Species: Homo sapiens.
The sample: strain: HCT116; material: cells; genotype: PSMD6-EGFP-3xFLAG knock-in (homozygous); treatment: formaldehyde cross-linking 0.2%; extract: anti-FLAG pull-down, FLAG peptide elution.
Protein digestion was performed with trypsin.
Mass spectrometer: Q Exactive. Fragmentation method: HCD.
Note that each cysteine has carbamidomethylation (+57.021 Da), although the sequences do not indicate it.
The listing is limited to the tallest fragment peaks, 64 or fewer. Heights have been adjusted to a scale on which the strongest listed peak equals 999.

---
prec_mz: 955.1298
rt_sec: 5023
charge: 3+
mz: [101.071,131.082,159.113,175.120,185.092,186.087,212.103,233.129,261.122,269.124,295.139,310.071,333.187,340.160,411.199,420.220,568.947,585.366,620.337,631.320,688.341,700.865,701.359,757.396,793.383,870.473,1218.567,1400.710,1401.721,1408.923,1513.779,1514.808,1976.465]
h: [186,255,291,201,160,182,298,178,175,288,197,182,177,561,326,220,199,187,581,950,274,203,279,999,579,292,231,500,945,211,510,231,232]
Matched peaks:
- 175.120: y1
- 333.187: y3
- 420.220: y4
- 620.337: y6
- 757.396: y7
- 870.473: y8
- 1400.710: y13
- 700.865: y13^2
- 1513.779: y14
- 186.087: b3
- 269.124: b4-18
- 340.160: b5-18
- 411.199: b6-18
- 101.071: a2
Peptide call: GAGTAADTDM[Oxidation]TTQLISSNLELHSLSTGR (90%)
Molecular formula: C116H195N35O47S | Theoretical neutral mass: 2862.3665 Da | Error: +0.4 ppm | Share of listed intensity explained: 46% | Cleavages seen: 9 of 27 | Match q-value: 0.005 | Protein: Proteasome subunit beta type-7 (PSMB7, Q99436)